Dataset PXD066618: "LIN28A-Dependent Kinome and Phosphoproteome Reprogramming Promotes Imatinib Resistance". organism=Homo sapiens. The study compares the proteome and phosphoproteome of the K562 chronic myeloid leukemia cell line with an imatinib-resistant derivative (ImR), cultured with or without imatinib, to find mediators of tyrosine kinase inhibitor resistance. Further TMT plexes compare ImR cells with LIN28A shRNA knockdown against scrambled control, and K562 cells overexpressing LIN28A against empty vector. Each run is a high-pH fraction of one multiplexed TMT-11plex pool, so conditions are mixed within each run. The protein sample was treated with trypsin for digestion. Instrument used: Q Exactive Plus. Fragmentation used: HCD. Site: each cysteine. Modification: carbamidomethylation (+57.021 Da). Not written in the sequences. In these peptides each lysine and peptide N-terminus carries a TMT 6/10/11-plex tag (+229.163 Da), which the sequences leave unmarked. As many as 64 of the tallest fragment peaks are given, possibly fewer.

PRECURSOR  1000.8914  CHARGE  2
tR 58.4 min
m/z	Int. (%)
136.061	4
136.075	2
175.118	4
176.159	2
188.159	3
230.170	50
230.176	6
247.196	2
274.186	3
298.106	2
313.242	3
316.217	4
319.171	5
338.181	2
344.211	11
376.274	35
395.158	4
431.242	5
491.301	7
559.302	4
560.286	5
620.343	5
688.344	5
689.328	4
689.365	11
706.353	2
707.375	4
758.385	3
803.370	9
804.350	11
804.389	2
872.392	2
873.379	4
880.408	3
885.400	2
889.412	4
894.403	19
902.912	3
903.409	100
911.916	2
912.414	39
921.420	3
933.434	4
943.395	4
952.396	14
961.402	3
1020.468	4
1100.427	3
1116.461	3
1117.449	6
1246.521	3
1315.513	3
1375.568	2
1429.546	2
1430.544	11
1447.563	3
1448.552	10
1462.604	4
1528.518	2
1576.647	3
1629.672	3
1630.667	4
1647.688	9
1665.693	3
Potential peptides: {"NSQEDS[+79.9663]EDS[+79.9663]EDK": "99%"}
Modifications: phosphorylation on S6 and phosphorylation on S9
Molecular formula: C67[13C]8H121N17[15N]2O40P2
Monoisotopic mass: 1999.7703 Da
Precursor error: -1.0 ppm
Matched intensity: 32%
Cleavages seen: 8 of 11
Protein match: Nuclear ubiquitous casein and cyclin-dependent kinase substrate 1 (NUCKS1, Q9H1E3)
Species: Homo sapiens
Observed mass: 1999.768 Da
Identified fragments:
- 376.274: y1 +K
- 491.301: y2 +D
- 620.343: y3 +E
- 344.211: b1 +N
- 431.242: b2 +S
- 559.302: b3 +Q
- 688.344: b4 +E
- 803.370: b5 +D
- 689.365: y4-H3PO4
- 804.389: y5-H3PO4
- 933.434: y6-H3PO4
- 1100.427: y7-H3PO4
- 872.392: b6-H3PO4
- 1116.461: b8-H3PO4
- 316.217: a1
- 230.170: cleaved tag